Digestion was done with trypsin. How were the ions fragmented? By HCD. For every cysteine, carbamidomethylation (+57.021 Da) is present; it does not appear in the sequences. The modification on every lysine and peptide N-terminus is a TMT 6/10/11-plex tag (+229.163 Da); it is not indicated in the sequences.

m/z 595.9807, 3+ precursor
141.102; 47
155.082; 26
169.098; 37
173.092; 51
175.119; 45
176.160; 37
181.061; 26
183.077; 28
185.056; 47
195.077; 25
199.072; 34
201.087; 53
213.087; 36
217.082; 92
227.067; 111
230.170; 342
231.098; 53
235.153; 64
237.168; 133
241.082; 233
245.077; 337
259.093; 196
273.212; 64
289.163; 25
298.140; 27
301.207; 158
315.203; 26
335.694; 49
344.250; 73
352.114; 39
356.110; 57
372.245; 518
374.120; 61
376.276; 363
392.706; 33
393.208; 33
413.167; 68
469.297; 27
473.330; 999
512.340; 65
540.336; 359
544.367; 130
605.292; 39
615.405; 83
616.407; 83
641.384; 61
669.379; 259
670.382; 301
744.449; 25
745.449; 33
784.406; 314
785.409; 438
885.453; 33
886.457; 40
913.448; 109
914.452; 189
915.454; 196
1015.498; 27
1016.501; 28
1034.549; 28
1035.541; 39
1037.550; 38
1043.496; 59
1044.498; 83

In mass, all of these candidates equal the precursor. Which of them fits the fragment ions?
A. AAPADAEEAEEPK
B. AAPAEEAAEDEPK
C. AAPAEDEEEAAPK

Candidate C.

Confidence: 99%
Fragment matches: internal AP-CO 141.102 | internal AP 169.098 | internal AE-CO 173.092 | internal AE-H2O 183.077 | internal AE 201.087 | internal ED-CO 217.082 | internal ED-H2O 227.067 | whole tag 230.170 | internal EE-CO 231.098 | y2 2+ 237.168 | internal EE-H2O 241.082 | internal ED 245.077 | internal EE 259.093 | a1 273.212 | internal PAE 298.140 | b1 301.207 | a2 344.250 | internal EDE-H2O 356.110 | b2 372.245 | internal EDE 374.120 | y1 376.276 | internal PAED 413.167 | b3 469.297 | y2 473.330 | a4 512.340 | b4 540.336 | y3 544.367 | y4 615.405 | a5 641.384 | b5 669.379 | y5 744.449 | b6 784.406 | a7 885.453 | b7 913.448